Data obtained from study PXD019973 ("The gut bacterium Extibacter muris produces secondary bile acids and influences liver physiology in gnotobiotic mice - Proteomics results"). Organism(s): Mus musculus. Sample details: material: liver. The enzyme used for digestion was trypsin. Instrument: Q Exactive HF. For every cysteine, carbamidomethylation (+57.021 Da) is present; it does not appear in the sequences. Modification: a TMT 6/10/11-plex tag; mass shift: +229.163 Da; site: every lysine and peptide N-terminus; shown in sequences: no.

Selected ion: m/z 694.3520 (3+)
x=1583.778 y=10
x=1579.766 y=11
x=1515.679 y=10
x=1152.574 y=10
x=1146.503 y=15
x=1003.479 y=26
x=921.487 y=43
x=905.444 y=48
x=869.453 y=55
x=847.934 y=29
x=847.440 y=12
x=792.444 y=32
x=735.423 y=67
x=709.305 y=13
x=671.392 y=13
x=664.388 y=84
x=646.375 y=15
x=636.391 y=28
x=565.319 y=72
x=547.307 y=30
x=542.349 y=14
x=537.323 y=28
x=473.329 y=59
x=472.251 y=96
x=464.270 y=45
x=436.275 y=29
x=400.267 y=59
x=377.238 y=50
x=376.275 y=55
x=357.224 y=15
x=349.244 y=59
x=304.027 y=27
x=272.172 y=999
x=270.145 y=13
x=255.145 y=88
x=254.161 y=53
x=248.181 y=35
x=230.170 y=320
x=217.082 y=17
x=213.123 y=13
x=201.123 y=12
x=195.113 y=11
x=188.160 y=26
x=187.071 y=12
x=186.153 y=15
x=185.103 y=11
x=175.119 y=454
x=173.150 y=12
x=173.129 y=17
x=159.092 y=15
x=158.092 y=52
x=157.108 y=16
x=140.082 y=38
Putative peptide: FSTVAGESGSADTVRDPR
Confidence: 99%
Lower-ranked matches: none in contention
Modified residues: only the fixed ones
Elemental formula: C84[13C]4H142N25[15N]O32
Monoisotopic mass: 2080.0388 Da
Precursor mass error: -2.2 ppm
Cleavages seen: 11 of 17
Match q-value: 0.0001
Residues the ladder does not order: S8-S10, A11-R15
Peak assignments:
- y1-H2O+, 157.108
- y1-NH3+, 158.092
- internal TV-CO, 173.129
- y1+, 175.119
- internal GE, 187.071
- internal TV, 201.123
- internal ES, 217.082
- cleaved tag, 230.170
- y2-H2O+, 254.161
- y2-NH3+, 255.145
- y2+, 272.172
- a1+, 349.244
- internal TVR, 357.224
- b1+, 377.238
- a2+, 436.275
- b2+, 464.270
- internal DTVR, 472.251
- a3+, 537.323
- b3-H2O+, 547.307
- b3+, 565.319
- a4+, 636.391
- b4-H2O+, 646.375
- b4+, 664.388
- b5+, 735.423
- b6+, 792.444
- b15++, 847.934
- b16++, 905.444
- b7+, 921.487
- b10+, 1152.574